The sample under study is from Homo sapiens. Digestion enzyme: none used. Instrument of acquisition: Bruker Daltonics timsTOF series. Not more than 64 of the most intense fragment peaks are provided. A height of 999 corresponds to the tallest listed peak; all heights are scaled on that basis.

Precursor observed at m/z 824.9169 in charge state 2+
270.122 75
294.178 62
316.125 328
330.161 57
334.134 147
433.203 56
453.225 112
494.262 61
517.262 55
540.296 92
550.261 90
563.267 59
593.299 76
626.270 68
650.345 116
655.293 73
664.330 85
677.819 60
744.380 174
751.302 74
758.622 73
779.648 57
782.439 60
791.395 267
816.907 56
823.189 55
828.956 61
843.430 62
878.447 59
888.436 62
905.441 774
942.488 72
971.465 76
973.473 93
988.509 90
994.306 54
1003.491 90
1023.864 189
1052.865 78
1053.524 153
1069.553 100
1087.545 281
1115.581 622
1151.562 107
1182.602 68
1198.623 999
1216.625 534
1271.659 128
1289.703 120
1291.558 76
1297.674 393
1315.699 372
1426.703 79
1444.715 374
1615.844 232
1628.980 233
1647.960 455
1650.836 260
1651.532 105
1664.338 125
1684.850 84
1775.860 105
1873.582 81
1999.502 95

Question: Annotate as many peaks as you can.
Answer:
316.125,y2-18
330.161,TVE internal
334.134,y2
433.203,y3
453.225,b8^2
540.296,PITVE internal
550.261,b5
744.380,y6
791.395,b7
888.436,b8-17
905.441,b8
1115.581,b10
1198.623,b11-18
1216.625,b11
1297.674,b12-18
1315.699,b12
1426.703,b13-18
1444.715,b13

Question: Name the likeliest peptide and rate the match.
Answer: VEHPSLQNPITVEW - 0.99

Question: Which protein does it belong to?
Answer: HLA class II histocompatibility antigen, DQ beta 1 chain (HLA-DQB1, P01920), residues 207 to 220.

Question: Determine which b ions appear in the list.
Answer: b5, b7, b8, b10, b11, b12 and b13.

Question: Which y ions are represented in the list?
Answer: y2, y3 and y6.

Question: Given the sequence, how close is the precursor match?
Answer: Since the calculated m/z is 824.9201, the error works out to -3.9 ppm.